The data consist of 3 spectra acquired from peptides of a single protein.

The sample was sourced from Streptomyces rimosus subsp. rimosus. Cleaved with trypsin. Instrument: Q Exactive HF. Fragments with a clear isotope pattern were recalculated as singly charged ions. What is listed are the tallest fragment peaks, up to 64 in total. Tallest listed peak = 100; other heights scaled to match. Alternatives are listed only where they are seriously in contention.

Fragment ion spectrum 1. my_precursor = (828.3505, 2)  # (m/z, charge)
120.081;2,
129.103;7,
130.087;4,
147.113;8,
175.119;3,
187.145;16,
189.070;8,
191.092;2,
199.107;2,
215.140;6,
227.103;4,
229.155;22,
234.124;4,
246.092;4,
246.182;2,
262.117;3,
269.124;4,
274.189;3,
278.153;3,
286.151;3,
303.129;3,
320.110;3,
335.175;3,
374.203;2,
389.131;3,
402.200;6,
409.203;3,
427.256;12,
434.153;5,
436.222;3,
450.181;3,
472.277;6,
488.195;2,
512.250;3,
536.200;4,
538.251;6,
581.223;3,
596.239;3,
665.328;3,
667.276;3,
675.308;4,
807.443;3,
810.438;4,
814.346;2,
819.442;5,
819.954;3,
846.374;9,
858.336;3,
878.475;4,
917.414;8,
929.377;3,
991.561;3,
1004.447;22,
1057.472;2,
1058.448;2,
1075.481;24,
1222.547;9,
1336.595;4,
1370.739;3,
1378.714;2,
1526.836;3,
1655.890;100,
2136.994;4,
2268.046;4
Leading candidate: MGMNFASAGNHEFDK
Certainty: 0.99
Marked peaks:
147.113,y1
409.203,y3
538.251,y4
675.308,y5
846.374,y7
917.414,y8
1004.447,y9
1075.481,y10
1222.547,y11
1336.595,y12
189.070,b2
320.110,b3
434.153,b4
581.223,b5
129.103,y1-H2O
130.087,y1-NH3
1057.472,y10-H2O
1058.448,y10-NH3
450.181,internal GMNF
120.081,imm(F)

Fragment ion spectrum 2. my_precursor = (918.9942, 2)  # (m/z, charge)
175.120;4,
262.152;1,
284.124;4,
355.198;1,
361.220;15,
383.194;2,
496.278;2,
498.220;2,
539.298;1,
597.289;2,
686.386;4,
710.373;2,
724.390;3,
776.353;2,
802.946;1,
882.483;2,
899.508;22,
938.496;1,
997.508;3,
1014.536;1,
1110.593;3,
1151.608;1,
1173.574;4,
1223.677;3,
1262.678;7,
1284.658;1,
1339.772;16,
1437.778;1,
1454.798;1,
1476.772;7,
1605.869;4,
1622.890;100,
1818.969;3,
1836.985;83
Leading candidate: VDPADVLIDGRPLDVSR
Certainty: 0.99
Marked peaks:
175.120,y1
262.152,y2
361.220,y3
686.386,y6
899.508,y8
1014.536,y9
1339.772,y12
1454.798,y13
1622.890,y15
383.194,b4
498.220,b5
597.289,b6
710.373,b7
1151.608,b11
1476.772,b14
882.483,y8-NH3
997.508,y9-NH3
1110.593,y10-NH3
1223.677,y11-NH3
1437.778,y13-NH3
1605.869,y15-NH3
802.946,y15-H2O++
355.198,a4
1836.985,prec
284.124,internal DPA
496.278,internal PADVL

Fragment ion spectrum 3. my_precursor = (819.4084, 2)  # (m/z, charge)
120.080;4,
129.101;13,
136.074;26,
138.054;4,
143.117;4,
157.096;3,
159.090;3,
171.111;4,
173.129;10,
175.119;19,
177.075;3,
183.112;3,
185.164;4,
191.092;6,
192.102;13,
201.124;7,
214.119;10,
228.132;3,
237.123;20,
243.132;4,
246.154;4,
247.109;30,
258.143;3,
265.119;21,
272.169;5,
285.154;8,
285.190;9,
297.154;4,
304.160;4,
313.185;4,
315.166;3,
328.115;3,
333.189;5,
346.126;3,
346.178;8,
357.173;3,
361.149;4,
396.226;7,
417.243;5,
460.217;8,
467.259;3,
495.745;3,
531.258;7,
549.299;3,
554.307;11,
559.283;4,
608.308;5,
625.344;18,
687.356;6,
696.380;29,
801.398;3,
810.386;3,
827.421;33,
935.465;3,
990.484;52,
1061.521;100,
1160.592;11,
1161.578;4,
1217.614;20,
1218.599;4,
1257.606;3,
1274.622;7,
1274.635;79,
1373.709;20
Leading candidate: YTVGGVAYMAAHLER
Certainty: 0.99
Marked peaks:
175.119,y1
304.160,y2
417.243,y3
554.307,y4
625.344,y5
696.380,y6
827.421,y7
990.484,y8
495.745,y8++
1061.521,y9
1160.592,y10
1217.614,y11
1274.635,y12
1373.709,y13
687.356,y13++
265.119,b2
1257.606,y12-NH3
247.109,b2-H2O
346.178,b3-H2O
460.217,b5-H2O
237.123,a2
129.101,internal VG-CO
143.117,internal VA-CO
157.096,internal VG
171.111,internal VA
173.129,internal TV-CO
183.112,internal TV-H2O
201.124,internal TV
214.119,internal VGG
258.143,internal TVG
285.154,internal GGVA
315.166,internal TVGG
136.074,imm(Y)

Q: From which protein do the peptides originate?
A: Endonuclease YhcR (yhcR2, A0ABY3ZAI3).

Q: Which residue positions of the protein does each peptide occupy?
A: YTVGGVAYMAAHLER (74-88), MGMNFASAGNHEFDK (127-141), VDPADVLIDGRPLDVSR (529-545).

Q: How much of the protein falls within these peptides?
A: They cover 47 of 650 residues (7%).